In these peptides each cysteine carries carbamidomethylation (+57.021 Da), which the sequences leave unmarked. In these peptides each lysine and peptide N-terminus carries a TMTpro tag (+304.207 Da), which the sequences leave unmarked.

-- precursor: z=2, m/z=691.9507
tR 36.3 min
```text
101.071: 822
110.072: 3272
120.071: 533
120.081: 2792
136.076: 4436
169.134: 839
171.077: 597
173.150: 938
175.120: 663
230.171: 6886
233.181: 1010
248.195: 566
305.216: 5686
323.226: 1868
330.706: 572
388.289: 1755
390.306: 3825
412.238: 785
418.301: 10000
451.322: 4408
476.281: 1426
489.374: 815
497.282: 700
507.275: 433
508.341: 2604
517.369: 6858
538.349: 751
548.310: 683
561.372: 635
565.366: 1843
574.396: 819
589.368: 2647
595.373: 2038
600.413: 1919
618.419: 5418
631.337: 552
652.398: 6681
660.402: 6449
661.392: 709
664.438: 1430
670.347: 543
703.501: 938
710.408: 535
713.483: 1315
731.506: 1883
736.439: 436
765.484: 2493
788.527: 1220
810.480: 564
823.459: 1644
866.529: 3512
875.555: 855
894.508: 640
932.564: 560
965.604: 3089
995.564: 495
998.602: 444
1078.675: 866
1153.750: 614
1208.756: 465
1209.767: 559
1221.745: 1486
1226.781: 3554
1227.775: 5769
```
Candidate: LVTIGSGK (prob. 99%)
Elemental formula: C50[13C]14H113N11[15N]4O17 | Monoisotopic mass: 1381.8790 Da | Share of listed intensity explained: 49% | Backbone bonds with an ion: 7 of 7
Marked peaks: 418.301 [b1], 517.369 [b2], 652.398 [y4], 305.216 [tag ion], 618.419 [b3], 451.322 [y1], 390.306 [a1], 866.529 [y6], 965.604 [y7], 508.341 [y2], 765.484 [y5], 595.373 [y3], 600.413 [b3-H2O], 731.506 [b4], 713.483 [b4-H2O], 788.527 [b5], 875.555 [b6], 489.374 [a2], 932.564 [b7]

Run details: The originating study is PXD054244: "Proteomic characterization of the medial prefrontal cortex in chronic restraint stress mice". The specimen is from Mus musculus. Recorded for this sample: material: medial prefrontal cortex. The protease here was trypsin. Instrument = Orbitrap Fusion Lumos.